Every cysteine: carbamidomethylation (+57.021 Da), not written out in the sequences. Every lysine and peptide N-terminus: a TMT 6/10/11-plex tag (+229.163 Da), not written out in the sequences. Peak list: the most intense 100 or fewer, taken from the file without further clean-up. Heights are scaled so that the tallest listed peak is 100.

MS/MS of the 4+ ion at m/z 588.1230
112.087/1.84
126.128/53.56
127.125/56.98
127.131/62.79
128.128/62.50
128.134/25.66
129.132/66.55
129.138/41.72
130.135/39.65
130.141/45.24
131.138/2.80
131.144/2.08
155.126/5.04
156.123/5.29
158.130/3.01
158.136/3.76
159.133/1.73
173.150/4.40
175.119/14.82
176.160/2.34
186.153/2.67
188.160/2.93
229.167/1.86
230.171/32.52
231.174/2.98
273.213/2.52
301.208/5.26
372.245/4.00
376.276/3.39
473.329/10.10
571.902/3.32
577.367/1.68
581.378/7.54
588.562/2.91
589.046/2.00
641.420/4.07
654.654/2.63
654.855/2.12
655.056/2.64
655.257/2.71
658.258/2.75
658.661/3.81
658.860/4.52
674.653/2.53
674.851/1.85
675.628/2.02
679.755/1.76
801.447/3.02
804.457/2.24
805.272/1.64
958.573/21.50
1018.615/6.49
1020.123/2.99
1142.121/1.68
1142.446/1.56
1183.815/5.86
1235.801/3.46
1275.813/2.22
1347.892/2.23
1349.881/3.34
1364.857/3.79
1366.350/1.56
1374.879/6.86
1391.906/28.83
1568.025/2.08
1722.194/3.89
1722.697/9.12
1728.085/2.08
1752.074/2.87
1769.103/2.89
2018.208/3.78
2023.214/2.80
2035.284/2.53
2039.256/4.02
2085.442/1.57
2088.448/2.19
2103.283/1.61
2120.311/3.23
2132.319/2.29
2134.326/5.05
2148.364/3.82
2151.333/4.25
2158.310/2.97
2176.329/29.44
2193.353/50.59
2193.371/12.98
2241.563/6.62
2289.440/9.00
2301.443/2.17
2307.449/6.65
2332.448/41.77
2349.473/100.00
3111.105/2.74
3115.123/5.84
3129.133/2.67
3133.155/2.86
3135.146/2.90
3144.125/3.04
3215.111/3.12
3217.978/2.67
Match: AAGKGDVPTKRPPVLR [0.90]
Molecular formula: C97[13C]12H188N27[15N]3O26 | Monoisotopic mass: 2348.4625 Da | Precursor mass error: +0.2 ppm | Bond coverage: 5 of 15 | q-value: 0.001 | Protein match: Large ribosomal subunit protein eL8 (RPL7A, P62424) | Residues: 122-137 | Protein's organism: Homo sapiens | Residues the ladder does not order: G3-D6, V7-R11, P12-L15
Labelled peaks:
2349.473  parent
129.132  tag reporter
127.131  tag reporter
128.128  tag reporter
127.125  tag reporter
126.128  tag reporter
130.141  tag reporter
129.138  tag reporter
130.135  tag reporter
230.171  cleaved tag
1391.906  y_10
128.134  tag reporter
958.573  b_6
175.119  y_1
581.378  y_5
1374.879  y_10-17
301.208  b_1
372.245  b_2
231.174  cleaved tag isotope
1769.103  b_11
1752.074  b_11-17
131.138  tag reporter
273.213  a_1
1275.813  y_9-17
131.144  tag reporter
112.087  immonium R-17

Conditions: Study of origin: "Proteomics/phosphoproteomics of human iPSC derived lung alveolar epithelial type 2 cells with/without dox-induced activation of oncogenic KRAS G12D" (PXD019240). Sample from Homo sapiens. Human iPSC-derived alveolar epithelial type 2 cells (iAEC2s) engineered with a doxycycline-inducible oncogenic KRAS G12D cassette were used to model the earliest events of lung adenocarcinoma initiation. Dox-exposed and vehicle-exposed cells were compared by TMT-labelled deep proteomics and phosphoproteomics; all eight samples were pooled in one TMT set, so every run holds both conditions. The peptides result from digestion with trypsin. What were the spectra measured on? Q Exactive HF-X. Note that fragments of known charge are reported as if singly charged.